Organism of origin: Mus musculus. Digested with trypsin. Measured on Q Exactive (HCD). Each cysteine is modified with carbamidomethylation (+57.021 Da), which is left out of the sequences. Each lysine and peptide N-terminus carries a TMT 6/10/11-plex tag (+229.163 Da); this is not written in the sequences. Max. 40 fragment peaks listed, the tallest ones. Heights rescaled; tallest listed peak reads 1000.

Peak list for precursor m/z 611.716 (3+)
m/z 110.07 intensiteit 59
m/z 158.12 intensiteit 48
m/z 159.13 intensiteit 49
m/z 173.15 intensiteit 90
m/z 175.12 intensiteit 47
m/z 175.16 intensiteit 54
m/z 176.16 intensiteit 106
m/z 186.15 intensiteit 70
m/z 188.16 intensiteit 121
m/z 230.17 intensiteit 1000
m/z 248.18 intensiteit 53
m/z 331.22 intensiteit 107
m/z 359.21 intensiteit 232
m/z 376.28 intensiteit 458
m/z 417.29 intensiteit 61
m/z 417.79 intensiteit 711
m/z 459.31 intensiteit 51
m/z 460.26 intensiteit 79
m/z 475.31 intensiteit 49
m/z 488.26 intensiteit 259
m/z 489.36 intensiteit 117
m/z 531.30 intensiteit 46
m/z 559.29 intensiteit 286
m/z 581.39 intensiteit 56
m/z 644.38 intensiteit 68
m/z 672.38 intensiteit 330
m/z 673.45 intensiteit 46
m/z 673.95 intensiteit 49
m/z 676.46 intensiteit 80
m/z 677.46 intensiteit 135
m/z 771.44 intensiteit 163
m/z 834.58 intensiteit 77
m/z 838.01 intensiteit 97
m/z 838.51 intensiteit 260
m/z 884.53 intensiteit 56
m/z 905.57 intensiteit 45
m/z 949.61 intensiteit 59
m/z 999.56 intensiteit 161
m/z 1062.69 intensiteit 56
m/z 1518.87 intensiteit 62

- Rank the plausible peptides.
    EEALVLDTKK, 99%

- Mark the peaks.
  230.17 -> intact tag; 331.22 -> a(1); 359.21 -> b(1); 376.28 -> y(1); 417.79 -> y(3)^2; 459.31 -> int TK; 460.26 -> a(2); 475.31 -> y(4)^2; 488.26 -> b(2); 531.30 -> a(3); 559.29 -> b(3); 581.39 -> y(6)^2; 644.38 -> a(4); 672.38 -> b(4); 673.45 -> y(8)^2; 673.95 -> y(8)^2+i; 771.44 -> b(5); 834.58 -> y(3); 884.53 -> b(6); 949.61 -> y(4); 999.56 -> b(7); 1062.69 -> y(5)

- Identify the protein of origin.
  Protein unc-45 homolog B (Unc45b, Q8CGY6), residues 264 to 273.

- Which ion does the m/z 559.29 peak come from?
  The peak at m/z 559.29 is assigned to b(3), which represents the first 3 residues (EEA), charge 1+.

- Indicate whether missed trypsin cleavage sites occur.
  1 missed, following K9.

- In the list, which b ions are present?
  b1, b2, b3, b4, b5, b6 and b7.